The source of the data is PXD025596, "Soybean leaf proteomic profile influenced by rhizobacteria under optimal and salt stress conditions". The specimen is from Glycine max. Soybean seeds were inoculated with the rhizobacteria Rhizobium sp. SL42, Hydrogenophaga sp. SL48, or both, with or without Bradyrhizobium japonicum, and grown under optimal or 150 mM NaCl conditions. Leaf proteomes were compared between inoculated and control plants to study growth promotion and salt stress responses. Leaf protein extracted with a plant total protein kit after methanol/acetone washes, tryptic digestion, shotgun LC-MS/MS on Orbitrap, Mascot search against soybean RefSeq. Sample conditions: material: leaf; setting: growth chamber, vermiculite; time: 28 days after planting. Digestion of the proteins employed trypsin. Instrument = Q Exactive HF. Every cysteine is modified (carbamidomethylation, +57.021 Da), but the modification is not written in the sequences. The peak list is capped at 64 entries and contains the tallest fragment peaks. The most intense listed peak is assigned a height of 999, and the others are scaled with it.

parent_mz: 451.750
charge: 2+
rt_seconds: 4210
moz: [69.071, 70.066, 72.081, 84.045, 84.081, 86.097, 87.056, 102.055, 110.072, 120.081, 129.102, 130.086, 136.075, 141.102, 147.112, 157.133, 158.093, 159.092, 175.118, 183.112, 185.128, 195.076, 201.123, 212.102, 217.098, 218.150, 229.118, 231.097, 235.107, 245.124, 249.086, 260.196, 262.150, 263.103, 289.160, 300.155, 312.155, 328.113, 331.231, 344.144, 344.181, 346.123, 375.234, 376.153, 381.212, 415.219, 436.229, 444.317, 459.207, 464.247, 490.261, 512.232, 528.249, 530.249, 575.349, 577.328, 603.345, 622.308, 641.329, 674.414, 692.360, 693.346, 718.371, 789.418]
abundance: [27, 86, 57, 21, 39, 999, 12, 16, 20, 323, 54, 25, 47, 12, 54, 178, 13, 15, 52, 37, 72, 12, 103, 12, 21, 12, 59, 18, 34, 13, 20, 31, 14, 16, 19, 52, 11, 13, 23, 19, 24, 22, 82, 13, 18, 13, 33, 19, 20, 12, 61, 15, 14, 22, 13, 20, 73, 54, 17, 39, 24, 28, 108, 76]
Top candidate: LADLDLSR
Estimated confidence: secure
Monoisotopic mass: 901.4869 Da; Bond coverage: 6 of 7; Source protein: Leucine rich repeat protein (LOC100804739, C6ZS03); Position in protein: 230-237; Protein's organism: Glycine max; Neutral mass: 901.485 Da; Stretches of unproven order: L1-A2
Identified fragments: 86.097 = imm. L/I, 157.133 = a2, 158.093 = y1-17, 175.118 = y1, 183.112 = int(LS-18), 185.128 = b2, 201.123 = int(LS), 229.118 = int(DL), 245.124 = y2-17, 262.150 = y2, 300.155 = b3, 344.144 = int(DLD), 375.234 = y3, 490.261 = y4, 603.345 = y5, 718.371 = y6